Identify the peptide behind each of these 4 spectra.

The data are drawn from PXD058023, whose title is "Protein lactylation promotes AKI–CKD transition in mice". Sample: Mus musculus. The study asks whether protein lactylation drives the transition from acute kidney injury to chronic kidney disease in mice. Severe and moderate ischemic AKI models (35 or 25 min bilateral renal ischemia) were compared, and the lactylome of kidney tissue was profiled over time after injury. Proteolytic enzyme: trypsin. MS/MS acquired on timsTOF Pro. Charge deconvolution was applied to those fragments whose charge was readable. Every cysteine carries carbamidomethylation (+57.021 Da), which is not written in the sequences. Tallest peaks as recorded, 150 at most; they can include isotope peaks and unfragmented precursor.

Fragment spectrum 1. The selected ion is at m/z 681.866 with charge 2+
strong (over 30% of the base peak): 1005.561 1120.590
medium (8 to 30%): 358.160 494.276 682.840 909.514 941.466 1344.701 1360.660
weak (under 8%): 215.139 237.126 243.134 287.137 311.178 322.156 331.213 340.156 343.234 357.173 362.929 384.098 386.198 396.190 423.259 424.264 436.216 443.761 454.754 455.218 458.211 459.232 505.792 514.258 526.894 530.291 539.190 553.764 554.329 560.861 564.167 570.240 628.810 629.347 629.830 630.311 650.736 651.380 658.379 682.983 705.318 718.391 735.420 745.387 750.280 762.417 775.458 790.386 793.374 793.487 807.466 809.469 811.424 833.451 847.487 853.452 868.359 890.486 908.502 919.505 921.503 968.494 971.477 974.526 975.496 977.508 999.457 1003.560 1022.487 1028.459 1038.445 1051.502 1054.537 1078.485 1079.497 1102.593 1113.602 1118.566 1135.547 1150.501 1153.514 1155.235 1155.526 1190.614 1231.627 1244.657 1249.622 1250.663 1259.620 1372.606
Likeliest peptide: LEDPDGK[hydroxyisobutyryl]VLYK [probable]
Peak assignments: y8 at 1005.561, y9 at 1120.590, b3 at 358.160, y8-H2O++ at 494.276, y7 at 908.502, y6 at 793.487, b5 at 570.240, b4 at 455.218, a2 at 215.139, y7++ at 454.754, y10 at 1249.622, y7-H2O at 890.486, y3 at 423.259, b3-H2O at 340.156, y9-H2O at 1102.593, y10-H2O at 1231.627, b2 at 243.134

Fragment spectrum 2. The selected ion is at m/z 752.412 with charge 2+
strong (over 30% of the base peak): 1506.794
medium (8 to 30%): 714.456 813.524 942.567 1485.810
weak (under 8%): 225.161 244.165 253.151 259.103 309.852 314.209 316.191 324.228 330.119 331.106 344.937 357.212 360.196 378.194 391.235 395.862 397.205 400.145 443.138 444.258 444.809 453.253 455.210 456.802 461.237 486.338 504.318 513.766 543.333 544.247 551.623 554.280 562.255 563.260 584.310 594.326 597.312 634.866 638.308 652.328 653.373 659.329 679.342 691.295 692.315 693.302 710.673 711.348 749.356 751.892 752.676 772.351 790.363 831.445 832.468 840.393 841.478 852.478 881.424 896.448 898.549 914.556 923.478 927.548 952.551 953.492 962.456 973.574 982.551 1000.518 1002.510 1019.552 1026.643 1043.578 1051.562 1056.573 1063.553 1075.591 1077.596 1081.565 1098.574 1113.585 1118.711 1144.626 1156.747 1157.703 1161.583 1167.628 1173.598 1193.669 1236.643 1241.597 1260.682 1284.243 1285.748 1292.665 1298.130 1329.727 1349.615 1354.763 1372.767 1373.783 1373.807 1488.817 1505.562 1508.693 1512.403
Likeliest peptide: MSEK[hydroxyisobutyryl]EVPLIFPK [probable]
Peak assignments: y6 at 714.456, y8 at 942.567, y7 at 813.524, y10 at 1285.748, b6 at 790.363, b5 at 691.295, y3 at 391.235, b9 at 1113.585, y2 at 244.165, b4 at 562.255, y10-NH3++ at 634.866, y4 at 504.318, y11-H2O at 1354.763, b6-H2O at 772.351, b4-H2O at 544.247, y11 at 1372.767, int PLI at 324.228

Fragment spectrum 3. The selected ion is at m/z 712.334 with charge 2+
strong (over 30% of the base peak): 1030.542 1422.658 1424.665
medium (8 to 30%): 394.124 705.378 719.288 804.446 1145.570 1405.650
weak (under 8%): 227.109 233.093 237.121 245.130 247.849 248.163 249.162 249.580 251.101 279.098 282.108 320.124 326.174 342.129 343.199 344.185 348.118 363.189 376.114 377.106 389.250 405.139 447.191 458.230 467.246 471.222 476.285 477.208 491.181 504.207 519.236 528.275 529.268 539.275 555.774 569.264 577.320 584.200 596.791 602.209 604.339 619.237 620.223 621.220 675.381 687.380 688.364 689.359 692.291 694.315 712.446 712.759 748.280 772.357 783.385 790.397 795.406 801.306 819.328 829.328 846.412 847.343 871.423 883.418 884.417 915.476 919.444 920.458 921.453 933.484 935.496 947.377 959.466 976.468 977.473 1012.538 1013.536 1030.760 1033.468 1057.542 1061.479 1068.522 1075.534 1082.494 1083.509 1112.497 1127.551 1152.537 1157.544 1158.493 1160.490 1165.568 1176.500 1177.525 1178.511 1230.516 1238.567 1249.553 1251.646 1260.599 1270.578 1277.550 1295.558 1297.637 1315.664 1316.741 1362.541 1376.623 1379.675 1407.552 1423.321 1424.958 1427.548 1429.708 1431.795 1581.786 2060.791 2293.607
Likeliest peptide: YDDPEVQK[hydroxyisobutyryl]DTK [probable]
Peak assignments: y8 at 1030.542, y9 at 1145.570, y5 at 705.378, b3 at 394.124, y6 at 804.446, b6 at 719.288, y7 at 933.484, y10 at 1260.599, y4 at 577.320, y3 at 363.189, b7 at 847.343, b2 at 279.098, a2 at 251.101, y9-H2O at 1127.551, b8 at 1061.479, int PEVQK[hydroxyisobutyryl]D at 783.385, b5 at 620.223, b4 at 491.181, b10 at 1277.550, b5-H2O at 602.209, b9 at 1176.500, y7-H2O at 915.476, y8-H2O at 1012.538, y7++ at 467.246, int PEV at 326.174, y5-H2O++ at 344.185, b9-H2O at 1158.493, int QK[hydroxyisobutyryl] at 343.199, b3-H2O at 376.114, int DPE at 342.129, y2 at 248.163, a10 at 1249.553

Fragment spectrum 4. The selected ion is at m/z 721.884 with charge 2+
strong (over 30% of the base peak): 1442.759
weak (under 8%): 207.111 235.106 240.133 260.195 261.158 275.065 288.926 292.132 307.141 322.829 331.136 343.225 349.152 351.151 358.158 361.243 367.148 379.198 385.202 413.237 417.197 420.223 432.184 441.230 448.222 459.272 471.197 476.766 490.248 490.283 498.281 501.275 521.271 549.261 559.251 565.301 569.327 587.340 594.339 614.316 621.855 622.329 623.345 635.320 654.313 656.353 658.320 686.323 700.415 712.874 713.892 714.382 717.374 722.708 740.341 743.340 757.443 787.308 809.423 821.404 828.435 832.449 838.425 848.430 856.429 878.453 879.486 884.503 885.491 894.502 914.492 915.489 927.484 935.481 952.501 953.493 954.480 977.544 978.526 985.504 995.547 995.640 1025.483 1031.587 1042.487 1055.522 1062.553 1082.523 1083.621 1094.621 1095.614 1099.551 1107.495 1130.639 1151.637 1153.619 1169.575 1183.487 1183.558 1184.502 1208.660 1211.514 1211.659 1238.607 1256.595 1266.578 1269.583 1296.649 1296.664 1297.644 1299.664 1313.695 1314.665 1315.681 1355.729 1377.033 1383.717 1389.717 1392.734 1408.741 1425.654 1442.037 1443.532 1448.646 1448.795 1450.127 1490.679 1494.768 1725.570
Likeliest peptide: SFGGVTHGLPEK[hydroxyisobutyryl]K [probable]
Peak assignments: p at 1442.759, b9 at 856.429, y4 at 587.340, y11 at 1208.660, y6 at 757.443, y8 at 995.547, y7 at 894.502, b11 at 1082.523, b7 at 686.323, y12 at 1355.729, y10 at 1151.637, y2 at 361.243, b8 at 743.340, y8++ at 498.281, y9 at 1094.621, y3 at 490.283, p-H2O++ at 712.874, b12 at 1296.649, b5 at 448.222, y5 at 700.415, a9 at 828.435, b6 at 549.261, y4-H2O at 569.327, int PEK[hydroxyisobutyryl] at 441.230, b12 isotope at 1297.644, a6 at 521.271, a5 at 420.223, a2 at 207.111, y8-H2O at 977.544, b4-H2O at 331.136, b9-H2O at 838.425, b4 at 349.152, b2 at 235.106, y8-NH3 at 978.526, y9 isotope at 1095.614